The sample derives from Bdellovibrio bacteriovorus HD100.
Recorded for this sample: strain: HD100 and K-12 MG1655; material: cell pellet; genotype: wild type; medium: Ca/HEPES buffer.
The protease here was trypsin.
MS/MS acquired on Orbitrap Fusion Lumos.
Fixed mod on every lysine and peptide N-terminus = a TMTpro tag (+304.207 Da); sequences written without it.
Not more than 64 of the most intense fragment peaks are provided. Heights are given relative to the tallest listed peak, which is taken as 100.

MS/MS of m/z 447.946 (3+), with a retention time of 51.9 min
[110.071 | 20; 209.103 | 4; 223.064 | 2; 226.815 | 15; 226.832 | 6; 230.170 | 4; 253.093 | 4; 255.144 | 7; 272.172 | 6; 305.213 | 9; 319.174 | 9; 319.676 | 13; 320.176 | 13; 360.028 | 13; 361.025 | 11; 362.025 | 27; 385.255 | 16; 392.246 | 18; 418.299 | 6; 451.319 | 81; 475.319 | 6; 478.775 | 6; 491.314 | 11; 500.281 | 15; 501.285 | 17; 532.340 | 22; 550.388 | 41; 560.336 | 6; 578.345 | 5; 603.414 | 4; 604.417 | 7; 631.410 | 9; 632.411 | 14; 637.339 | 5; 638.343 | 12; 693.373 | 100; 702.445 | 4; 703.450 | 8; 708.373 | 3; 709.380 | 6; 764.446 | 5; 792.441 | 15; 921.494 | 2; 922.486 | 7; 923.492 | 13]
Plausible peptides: {"SVSDVVK": 0.98}
Modifications: only the fixed ones
Calculated monoisotopic mass: 1340.8161 Da
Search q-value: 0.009
Protein: Fused isobutyryl-CoA mutase (icmF, Q6MLZ8)
Species: Bdellovibrio bacteriovorus
Interpreted peaks:
305.21	tag ion
392.25	b(1)
451.32	y(1)
491.31	b(2)
550.39	y(2)
560.34	b(3)-H2O
578.35	b(3)
693.37	b(4)
764.45	a(5)
792.44	b(5)
Apparently also in the isolation window: IGGVAHDLPR, charge 3, m/z 446.93; its peaks: y(2) 272.17, y(3) 385.26, b(2) 475.32, y(4) 500.28, b(3) 532.34, b(4) 631.41, y(5) 637.34, b(5) 702.45, y(6) 708.37, y(9) 921.49